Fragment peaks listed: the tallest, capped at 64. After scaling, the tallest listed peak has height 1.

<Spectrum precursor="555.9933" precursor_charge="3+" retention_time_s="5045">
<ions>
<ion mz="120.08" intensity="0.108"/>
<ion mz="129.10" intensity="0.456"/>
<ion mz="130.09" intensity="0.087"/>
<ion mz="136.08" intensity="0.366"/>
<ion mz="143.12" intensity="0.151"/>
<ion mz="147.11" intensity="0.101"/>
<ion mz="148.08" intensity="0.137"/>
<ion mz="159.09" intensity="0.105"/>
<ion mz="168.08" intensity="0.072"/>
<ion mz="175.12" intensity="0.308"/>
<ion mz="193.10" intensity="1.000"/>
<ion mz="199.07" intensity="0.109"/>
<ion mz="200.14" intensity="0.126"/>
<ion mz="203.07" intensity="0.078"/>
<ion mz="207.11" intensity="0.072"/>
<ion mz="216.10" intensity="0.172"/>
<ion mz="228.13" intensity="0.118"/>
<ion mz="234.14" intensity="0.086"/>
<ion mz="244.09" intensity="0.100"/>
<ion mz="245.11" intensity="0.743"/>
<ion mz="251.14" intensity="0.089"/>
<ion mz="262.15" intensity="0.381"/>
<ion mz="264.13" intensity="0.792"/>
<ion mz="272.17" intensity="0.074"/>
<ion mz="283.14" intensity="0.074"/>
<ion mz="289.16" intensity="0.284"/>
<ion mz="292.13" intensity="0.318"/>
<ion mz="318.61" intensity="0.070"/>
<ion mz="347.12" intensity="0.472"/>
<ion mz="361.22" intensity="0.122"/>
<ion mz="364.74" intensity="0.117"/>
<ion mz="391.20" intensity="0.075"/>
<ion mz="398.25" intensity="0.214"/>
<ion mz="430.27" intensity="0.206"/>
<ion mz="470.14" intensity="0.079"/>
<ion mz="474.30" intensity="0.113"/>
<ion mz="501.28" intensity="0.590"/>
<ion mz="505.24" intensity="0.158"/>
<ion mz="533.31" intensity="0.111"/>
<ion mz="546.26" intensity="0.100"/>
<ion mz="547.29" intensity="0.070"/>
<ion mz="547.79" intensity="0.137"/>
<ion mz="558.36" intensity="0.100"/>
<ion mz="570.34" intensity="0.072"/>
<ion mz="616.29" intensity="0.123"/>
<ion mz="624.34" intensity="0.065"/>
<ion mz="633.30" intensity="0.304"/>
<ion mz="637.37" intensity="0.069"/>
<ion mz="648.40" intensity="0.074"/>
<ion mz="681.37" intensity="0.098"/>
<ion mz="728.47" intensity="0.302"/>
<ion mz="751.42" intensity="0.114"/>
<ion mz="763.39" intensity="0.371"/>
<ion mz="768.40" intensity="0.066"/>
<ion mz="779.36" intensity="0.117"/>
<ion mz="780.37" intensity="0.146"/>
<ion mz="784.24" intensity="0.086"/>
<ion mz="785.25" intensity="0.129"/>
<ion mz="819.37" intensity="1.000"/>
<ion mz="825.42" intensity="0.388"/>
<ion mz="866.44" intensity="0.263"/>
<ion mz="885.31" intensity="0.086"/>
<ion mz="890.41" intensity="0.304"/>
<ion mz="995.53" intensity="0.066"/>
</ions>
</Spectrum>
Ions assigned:
147.11: y1 +K
234.14: y2 +S
430.27: y4 +PV
558.36: y5 +K
728.47: y7 +GI
364.74: y7++
398.25: b3 +RQI
624.34: b5 +PE
681.37: b6 +G
768.40: b7 +S
825.42: b8 +G
995.53: b10 +IG
129.10: y1-H2O
130.09: y1-NH3
751.42: b15-H2O++
Match: RQIPEGSGIGIKPVSK
Confidence: very likely, 90%
Theoretical neutral mass: 1664.9574 Da
Backbone bonds with an ion: 11 of 15
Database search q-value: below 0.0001
Precursor neutral mass: 1664.958 Da
Order taken from the database: R1-I3, P4-E5, P13-V14

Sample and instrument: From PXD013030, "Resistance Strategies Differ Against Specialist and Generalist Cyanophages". The sample: organism: Synechococcus; treatment: cyanophage infection. The protein sample was treated with trypsin for digestion. The instrument was Q Exactive, and the fragmentation method was HCD.